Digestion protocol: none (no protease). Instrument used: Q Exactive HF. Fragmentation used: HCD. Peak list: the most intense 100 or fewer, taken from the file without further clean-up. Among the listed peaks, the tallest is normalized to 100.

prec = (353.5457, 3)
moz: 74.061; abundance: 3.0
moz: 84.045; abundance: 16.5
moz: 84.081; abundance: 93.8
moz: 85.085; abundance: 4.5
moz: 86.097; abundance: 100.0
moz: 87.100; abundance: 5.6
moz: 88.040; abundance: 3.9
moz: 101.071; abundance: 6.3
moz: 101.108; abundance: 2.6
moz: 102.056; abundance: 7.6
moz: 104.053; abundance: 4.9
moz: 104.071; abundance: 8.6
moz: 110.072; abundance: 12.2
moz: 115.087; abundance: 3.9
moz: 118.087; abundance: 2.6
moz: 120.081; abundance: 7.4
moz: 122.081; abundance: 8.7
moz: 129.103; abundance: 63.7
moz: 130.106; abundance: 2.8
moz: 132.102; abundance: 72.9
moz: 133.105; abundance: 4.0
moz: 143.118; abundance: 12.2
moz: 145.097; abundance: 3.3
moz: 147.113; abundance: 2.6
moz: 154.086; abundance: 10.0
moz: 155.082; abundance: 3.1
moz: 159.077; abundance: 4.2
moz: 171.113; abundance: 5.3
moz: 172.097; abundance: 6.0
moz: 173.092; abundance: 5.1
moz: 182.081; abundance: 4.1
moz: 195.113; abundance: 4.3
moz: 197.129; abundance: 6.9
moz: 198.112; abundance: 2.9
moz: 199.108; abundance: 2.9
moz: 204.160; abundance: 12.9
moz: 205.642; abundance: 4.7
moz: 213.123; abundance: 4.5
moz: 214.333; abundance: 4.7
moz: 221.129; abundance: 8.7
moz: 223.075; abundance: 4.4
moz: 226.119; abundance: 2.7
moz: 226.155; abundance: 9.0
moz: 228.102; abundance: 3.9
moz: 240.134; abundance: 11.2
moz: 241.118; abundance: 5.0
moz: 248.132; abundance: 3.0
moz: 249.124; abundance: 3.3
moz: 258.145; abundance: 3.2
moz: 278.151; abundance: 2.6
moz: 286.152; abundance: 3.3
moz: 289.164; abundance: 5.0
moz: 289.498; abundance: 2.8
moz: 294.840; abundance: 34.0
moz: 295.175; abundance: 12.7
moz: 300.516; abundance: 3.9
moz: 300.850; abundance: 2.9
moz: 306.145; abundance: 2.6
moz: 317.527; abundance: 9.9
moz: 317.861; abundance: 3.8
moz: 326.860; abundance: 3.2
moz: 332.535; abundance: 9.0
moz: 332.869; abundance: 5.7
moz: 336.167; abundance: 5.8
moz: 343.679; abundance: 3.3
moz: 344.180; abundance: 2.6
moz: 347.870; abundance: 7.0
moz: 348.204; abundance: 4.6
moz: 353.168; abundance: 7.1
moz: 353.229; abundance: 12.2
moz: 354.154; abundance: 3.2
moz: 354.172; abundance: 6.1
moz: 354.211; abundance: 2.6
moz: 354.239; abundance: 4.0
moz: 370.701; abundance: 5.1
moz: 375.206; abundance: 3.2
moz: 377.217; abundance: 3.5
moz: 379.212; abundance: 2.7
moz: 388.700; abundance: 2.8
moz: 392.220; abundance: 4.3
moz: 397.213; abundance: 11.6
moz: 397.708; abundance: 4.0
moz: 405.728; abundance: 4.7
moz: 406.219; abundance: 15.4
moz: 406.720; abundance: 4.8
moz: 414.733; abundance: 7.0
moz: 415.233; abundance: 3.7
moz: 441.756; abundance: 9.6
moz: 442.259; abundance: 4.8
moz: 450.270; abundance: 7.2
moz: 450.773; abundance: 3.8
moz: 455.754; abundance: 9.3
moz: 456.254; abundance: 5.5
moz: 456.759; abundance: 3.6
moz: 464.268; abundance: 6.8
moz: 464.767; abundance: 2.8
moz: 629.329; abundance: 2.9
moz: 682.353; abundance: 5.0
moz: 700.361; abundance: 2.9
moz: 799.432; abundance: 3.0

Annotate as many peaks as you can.
y1 132.102, b2 258.145, b5 629.329, b6++ 379.212, b7++ 414.733, b8++ 464.268, b2-H2O 240.134, b2-NH3 241.118, b6-NH3++ 370.701, b7-H2O++ 405.728, b7-NH3++ 406.219, b8-NH3++ 455.754, a1 101.108, precursor-NH3+++ 347.870, imm. E-H2O 84.045, imm. K-NH3 84.081, imm. L/I 86.097, imm. D 88.040, imm. Q 101.071, imm. E 102.056, imm. K-NH3 isotope 85.085, imm. L/I isotope 87.100, y1 isotope 133.105, precursor-NH3+++ isotope 348.204, b7-NH3++ isotope 406.720, b7++ isotope 415.233, b8-NH3++ isotope 456.254, b8-NH3++ 2nd isotope 456.759, b8++ isotope 464.767

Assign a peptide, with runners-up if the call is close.
#1 KEKQDKAVL - 0.99

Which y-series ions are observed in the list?
y1.